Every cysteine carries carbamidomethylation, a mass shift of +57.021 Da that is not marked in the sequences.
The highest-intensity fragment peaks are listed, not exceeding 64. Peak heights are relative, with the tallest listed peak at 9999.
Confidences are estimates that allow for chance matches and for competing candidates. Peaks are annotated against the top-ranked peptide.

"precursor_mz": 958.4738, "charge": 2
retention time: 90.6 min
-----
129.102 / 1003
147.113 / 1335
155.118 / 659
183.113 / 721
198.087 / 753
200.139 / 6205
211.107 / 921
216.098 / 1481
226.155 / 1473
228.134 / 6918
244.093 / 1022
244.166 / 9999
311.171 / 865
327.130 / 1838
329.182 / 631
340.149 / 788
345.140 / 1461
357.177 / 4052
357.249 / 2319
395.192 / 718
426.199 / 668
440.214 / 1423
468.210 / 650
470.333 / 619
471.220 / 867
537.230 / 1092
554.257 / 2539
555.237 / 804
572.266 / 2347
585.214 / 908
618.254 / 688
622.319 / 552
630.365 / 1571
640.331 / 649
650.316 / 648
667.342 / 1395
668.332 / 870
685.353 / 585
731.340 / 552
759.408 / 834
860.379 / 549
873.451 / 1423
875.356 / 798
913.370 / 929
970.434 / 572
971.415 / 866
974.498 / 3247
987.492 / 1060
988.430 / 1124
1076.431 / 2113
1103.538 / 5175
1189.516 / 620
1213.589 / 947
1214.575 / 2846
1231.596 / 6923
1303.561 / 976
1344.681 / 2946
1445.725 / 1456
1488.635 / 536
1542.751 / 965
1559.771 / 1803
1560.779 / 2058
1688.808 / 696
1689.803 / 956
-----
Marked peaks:
147.11  y1 +K
244.17  y2 +P
357.25  y3 +L
470.33  y4 +L
630.37  y5 +C
759.41  y6 +E
873.45  y7 +N
974.50  y8 +T
1103.54  y9 +E
1231.60  y10 +Q
1344.68  y11 +I
1445.73  y12 +T
1559.77  y13 +N
1688.81  y14 +E
228.13  b2 +NL
357.18  b3 +E
471.22  b4 +N
572.27  b5 +T
685.35  b6 +I
129.10  y1-H2O
226.16  y2-H2O
1213.59  y10-H2O
1214.58  y10-NH3
1542.75  y13-NH3
211.11  b2-NH3
340.15  b3-NH3
554.26  b5-H2O
555.24  b5-NH3
667.34  b6-H2O
200.14  a2
329.18  a3
198.09  int NT-H2O
216.10  int NT
244.09  int EN
327.13  int ENT-H2O
345.14  int ENT
1560.78  y13 M+1
1689.80  y14 M+1
Interpretation: NLENTIQETNECLLPK 99%
Formula: C80H134N22O30S; Monoisotopic mass: 1914.9357 Da; Precursor mass error: -1.4 ppm; Explained intensity: 80%; Cleavages seen: 14 of 15; Protein match: Biogenesis of lysosome-related organelles complex 1 subunit 5 (Bloc1s5, Q8R015); Protein positions: 76-91; Species: Mus musculus

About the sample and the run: Source species: Mus musculus. Peptides were produced with trypsin as the protease. Spectra were acquired by HCD fragmentation; the instrument was Orbitrap Fusion Lumos.